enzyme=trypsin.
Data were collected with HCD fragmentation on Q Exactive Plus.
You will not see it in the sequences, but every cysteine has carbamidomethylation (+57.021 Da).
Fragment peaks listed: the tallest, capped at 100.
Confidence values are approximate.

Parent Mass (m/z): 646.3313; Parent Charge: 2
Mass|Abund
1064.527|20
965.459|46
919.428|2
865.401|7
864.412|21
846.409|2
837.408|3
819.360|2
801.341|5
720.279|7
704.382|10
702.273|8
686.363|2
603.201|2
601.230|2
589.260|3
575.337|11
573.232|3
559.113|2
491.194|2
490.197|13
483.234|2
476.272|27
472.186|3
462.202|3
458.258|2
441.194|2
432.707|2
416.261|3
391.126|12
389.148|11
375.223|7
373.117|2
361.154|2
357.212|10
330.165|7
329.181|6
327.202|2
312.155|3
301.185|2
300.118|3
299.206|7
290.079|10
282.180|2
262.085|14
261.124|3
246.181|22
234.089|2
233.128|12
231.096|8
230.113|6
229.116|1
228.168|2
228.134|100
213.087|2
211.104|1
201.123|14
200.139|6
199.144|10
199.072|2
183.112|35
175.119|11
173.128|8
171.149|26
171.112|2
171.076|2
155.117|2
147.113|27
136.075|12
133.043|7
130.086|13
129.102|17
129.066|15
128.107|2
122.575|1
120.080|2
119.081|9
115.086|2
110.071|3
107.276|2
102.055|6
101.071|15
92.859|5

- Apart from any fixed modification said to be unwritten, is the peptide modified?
  The answer is no.

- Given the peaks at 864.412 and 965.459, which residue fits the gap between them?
  The two peaks differ by 101.047; this matches threonine (T), residue mass 101.048.

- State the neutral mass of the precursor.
  Applying (m/z − 1.00728) × 2 yields 1290.648 Da.

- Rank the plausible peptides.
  {"GAVVTCEVTEVK": "99%"}

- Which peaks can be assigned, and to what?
  147.113 y1, 246.181 y2, 375.223 y3, 476.272 y4, 575.337 y5, 704.382 y6, 864.412 y7, 432.707 y7^2+, 965.459 y8, 483.234 y8^2+, 1064.527 y9, 129.066 b2, 228.134 b3, 327.202 b4, 129.102 y1-H2O, 130.086 y1-NH3, 228.168 y2-H2O, 357.212 y3-H2O, 458.258 y4-H2O, 846.409 y7-H2O, 101.071 a2, 200.139 a3, 299.206 a4, 171.112 int AV, 171.149 int VV-CO, 173.128 int VT-CO, 183.112 int VT-H2O, 199.144 int VV, 201.123 int VT, 213.087 int TE-H2O, 229.116 int EV, 231.096 int TE, 234.089 int TC-CO, 262.085 int TC, 290.079 int CE, 312.155 int EVT-H2O, 330.165 int EVT, 361.154 int VTC, 373.117 int TCE-H2O, 389.148 int CEV, 391.126 int TCE, 490.197 int VTCE, 102.055 imm. E, 133.043 imm. C(cam)

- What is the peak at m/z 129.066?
  Ion: b2. m/z: 129.066. Corresponds to the first 2 residues (GA), charge 1+.

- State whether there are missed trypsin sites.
  None present.

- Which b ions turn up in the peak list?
  b2, b3 and b4.

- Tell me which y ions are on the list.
  y1, y2, y3, y4, y5, y6, y7, y8 and y9.